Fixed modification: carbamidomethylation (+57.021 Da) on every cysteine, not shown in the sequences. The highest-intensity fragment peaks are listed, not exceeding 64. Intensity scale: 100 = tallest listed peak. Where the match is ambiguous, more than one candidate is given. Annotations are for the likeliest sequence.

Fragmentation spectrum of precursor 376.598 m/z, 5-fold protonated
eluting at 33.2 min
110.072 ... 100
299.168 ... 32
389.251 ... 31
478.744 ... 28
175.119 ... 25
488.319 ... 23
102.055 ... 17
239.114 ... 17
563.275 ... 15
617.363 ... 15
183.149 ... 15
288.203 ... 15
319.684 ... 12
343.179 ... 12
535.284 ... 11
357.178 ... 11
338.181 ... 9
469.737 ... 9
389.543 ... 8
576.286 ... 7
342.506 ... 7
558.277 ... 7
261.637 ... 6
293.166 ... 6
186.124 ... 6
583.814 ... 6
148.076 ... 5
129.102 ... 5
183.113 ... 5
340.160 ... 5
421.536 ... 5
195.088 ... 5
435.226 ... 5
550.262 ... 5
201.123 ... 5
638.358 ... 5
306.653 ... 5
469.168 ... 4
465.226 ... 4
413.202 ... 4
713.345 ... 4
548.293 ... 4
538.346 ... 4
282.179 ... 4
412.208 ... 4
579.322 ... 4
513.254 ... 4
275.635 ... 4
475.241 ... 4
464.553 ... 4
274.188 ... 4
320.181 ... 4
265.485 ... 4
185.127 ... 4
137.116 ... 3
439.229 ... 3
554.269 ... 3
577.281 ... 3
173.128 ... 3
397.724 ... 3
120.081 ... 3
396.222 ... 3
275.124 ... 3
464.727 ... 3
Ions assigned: y1 +R (175.12), y2 +L (288.20), y3 +T (389.25), y4 +V (488.32), y5 +E (617.36), y7++ +DH (435.23), y8++ +S (478.74), y9++ +I (535.28), y10++ +P (583.81), y10+++ (389.54), b2 +TH (239.11), b3 +V (338.18), b4 +T (439.23), b5 +H (576.29), b6 +H (713.35), b6++ (357.18), b10++ (563.28), b11+++ +H (421.54), b12+++ +E (464.55), y3-H2O++ (186.12), y8-H2O++ (469.74), b5-H2O (558.28), b10-H2O++ (554.27), a5 (548.29), internal-VT-CO (173.13), internal-VT-H2O (183.11), internal-VT (201.12), internal-HH (275.12), internal-PISD (413.20), internal-SDHE (469.17), internal-HVTH (475.24), internal-PISDH (550.26), E immonium (102.06), H immonium (110.07)
First choice: THVTHHPISDHEVTLR
Reliability: 0.99
Chemical formula: C81H127N27O25 | Explained intensity: 70% | Order taken from the database: T1-H2

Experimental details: The biological material was derived from Homo sapiens. Precursor fragmentation: HCD.